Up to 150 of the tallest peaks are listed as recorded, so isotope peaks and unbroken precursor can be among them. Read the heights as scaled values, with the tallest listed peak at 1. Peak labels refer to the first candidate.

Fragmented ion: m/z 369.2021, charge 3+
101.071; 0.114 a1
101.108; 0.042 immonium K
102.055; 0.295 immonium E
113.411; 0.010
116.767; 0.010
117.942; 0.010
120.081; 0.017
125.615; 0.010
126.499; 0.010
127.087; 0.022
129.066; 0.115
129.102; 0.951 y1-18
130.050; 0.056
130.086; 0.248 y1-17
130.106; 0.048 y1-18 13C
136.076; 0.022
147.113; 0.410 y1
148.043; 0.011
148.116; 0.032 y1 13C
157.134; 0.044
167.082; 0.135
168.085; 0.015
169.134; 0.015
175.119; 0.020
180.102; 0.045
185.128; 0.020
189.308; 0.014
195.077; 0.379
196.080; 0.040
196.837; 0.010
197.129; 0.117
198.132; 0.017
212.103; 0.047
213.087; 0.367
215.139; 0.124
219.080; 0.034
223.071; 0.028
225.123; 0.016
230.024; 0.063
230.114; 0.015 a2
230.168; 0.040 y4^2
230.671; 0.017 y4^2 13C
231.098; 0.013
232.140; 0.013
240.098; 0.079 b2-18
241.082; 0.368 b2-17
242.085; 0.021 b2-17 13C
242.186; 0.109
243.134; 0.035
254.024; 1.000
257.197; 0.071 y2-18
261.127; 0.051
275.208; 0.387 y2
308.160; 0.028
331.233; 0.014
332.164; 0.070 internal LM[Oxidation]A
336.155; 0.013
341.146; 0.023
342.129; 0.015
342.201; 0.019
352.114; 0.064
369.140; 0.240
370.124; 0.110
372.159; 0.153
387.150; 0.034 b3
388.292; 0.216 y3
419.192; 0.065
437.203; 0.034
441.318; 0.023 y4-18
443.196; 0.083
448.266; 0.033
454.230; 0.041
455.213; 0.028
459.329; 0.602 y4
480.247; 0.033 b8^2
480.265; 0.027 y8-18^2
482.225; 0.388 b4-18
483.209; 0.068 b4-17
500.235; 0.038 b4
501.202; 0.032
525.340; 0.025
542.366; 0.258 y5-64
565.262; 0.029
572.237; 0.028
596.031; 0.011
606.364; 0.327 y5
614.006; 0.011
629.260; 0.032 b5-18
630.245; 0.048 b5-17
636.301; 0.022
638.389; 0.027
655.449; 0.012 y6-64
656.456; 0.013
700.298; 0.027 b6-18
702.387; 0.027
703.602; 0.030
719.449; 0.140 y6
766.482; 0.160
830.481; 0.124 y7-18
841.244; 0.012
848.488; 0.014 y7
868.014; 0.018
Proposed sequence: QEELM[Oxidation]ALKK
Posterior probability: 99%
Formula: C47H84N12O16S
Calculated mass: 1104.5849 Da
Intensity explained: 56%
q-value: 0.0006
Protein: Keratin, type I cytoskeletal 9 (KRT9, P35527)
Location: 282-290
Measured neutral mass: 1104.584 Da
Termini: one end was not made by the enzyme
Order not shown by the fragments: Q1-E2

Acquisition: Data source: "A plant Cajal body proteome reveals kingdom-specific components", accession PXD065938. Sample origin: Nicotiana benthamiana. Sample details: material: leaf; extract: streptavidin-enriched biotinylated proteins; treatment: biotin labelling; method: Q Exactive HF, top7; pooled peak list. Protein digestion was performed with trypsin. Processing: isotope clusters collapsed and converted to charge 1; other peaks left as measured.